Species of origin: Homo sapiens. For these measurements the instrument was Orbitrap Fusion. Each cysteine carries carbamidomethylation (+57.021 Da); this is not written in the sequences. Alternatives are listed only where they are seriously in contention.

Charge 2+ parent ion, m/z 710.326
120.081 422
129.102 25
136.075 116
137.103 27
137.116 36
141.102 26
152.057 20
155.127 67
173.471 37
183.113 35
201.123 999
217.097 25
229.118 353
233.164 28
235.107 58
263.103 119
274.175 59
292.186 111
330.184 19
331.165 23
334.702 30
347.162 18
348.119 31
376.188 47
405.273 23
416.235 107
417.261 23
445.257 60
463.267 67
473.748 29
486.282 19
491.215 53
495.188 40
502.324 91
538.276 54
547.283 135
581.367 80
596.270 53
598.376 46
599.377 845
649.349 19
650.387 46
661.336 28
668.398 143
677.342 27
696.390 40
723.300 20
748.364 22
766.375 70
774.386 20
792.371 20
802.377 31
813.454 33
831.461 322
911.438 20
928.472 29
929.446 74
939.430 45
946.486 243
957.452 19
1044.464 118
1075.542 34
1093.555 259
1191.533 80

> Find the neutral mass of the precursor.
It is 1418.637 Da, since (m/z − 1.00728) × 2 gives that value.

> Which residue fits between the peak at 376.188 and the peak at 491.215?
Delta = 115.027; match: aspartate (D) (residue mass 115.027).

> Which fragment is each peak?
120.08 [immonium F] | 136.08 [immonium Y] | 137.12 [y1-H2O] | 155.13 [y1] | 201.12 [a2] | 229.12 [b2] | 235.11 [internal FD-CO] | 263.10 [internal FD] | 274.18 [y2-H2O] | 292.19 [y2] | 334.70 [y6-H3PO4 2+] | 376.19 [b3] | 405.27 [y3] | 416.24 [y7-H3PO4 2+] | 445.26 [internal PPLH] | 473.75 [y8-H3PO4 2+] | 491.22 [b4] | 502.32 [y4] | 547.28 [y9-H3PO4 2+] | 596.27 [y9 2+] | 599.38 [y5] | 661.34 [p-H3PO4 2+] | 668.40 [y6-H3PO4] | 723.30 [b6-H3PO4] | 748.36 [y6-H2O] | 766.38 [y6] | 831.46 [y7-H3PO4] | 929.45 [y7] | 946.49 [y8-H3PO4] | 1044.46 [y8] | 1093.56 [y9-H3PO4] | 1191.53 [y9]

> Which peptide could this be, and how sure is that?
{"DLFDYS[+79.9663]PPLHK[+8.0142]": "99%"}